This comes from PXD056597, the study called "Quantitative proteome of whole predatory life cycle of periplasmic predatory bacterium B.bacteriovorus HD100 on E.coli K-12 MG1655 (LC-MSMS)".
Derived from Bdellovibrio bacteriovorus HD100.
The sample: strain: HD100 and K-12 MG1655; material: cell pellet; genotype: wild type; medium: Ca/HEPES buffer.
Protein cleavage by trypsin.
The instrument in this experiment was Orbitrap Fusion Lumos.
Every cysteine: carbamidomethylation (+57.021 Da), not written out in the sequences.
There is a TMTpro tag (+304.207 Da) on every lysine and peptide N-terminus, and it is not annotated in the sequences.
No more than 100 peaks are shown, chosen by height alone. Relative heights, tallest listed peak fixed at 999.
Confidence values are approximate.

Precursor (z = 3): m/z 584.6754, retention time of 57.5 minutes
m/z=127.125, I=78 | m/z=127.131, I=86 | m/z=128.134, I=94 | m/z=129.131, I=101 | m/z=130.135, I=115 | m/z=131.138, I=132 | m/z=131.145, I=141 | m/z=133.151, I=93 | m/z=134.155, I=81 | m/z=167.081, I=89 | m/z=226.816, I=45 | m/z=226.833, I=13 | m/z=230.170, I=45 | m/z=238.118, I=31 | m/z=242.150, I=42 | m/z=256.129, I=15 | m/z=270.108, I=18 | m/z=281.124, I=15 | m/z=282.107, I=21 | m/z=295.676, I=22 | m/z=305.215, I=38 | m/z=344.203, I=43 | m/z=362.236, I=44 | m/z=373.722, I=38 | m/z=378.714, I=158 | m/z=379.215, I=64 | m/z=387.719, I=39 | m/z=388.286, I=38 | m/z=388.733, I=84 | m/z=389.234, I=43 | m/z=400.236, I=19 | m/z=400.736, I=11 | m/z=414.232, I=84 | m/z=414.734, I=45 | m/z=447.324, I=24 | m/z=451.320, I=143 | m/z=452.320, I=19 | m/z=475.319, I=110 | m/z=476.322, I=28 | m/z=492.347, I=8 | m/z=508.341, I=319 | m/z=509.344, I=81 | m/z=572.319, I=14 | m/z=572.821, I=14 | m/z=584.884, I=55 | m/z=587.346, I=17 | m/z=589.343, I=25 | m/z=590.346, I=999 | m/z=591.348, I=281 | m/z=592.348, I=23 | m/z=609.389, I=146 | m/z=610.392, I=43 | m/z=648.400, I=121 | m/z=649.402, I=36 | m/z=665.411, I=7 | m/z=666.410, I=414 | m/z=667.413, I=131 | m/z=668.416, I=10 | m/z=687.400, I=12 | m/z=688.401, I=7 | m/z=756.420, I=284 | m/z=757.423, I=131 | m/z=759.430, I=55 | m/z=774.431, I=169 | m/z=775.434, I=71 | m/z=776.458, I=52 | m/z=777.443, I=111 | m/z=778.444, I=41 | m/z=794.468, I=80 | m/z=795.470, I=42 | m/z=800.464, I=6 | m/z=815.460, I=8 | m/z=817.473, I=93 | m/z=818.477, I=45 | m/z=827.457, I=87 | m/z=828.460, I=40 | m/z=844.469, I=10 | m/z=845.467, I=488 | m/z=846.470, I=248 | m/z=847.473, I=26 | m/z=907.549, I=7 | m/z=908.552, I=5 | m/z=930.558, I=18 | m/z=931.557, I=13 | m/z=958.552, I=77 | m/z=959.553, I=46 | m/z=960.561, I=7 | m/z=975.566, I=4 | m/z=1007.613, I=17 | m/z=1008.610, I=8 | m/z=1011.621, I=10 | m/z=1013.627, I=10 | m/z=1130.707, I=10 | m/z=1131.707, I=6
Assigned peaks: 451.320 [y1]; 508.341 [y2]; 609.389 [y3]; 666.410 [y4]; 794.468 [y5]; 907.549 [y6]; 362.236 [b1]; 475.319 [b2]; 590.346 [b3]; 687.400 [b4]; 774.431 [b5]; 845.467 [b6]; 958.552 [b7]; 648.400 [y4-H2O]; 776.458 [y5-H2O]; 777.443 [y5-NH3]; 388.733 [y5-H2O++]; 756.420 [b5-H2O]; 827.457 [b6-H2O]; 447.324 [a2]; 817.473 [a6]; 930.558 [a7]; 238.118 [internal-PSA-H2O]; 242.150 [internal-IQ]; 256.129 [internal-PSA]; 305.215 [cleaved tag]; 127.125 [reporter]; 127.131 [reporter]; 128.134 [reporter]; 129.131 [reporter]; 130.135 [reporter]; 131.138 [reporter]; 131.145 [reporter]; 133.151 [reporter]; 134.155 [reporter]; 389.234 [y5-H2O++ iso1]; 452.320 [y1 iso1]; 476.322 [b2 iso1]; 509.344 [y2 iso1]; 591.348 [b3 iso1]; 592.348 [b3 iso2]; 610.392 [y3 iso1]; 649.402 [y4-H2O iso1]; 667.413 [y4 iso1]; 668.416 [y4 iso2]; 688.401 [b4 iso1]; 757.423 [b5-H2O iso1]; 775.434 [b5 iso1]; 778.444 [y5-NH3 iso1]; 795.470 [y5 iso1]; 818.477 [a6 iso1]; 828.460 [b6-H2O iso1]; 846.470 [b6 iso1]; 847.473 [b6 iso2]; 908.552 [y6 iso1]; 931.557 [a7 iso1]; 959.553 [b7 iso1]; 960.561 [b7 iso2]
Proposed sequence: GLDPSAIQGTGK [99%]
PTMs: only the fixed ones | Calculated mass: 1751.0074 Da | Matched intensity: 85% | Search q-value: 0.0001 | Protein match: Dihydrolipoyllysine-residue succinyltransferase component of 2-oxoglutarate dehydrogenase complex (sucB, Q6MJP1) | Protein positions: 134-145 | Species: Bdellovibrio bacteriovorus | Measured neutral mass: 1751.004 Da | Residues the ladder does not order: none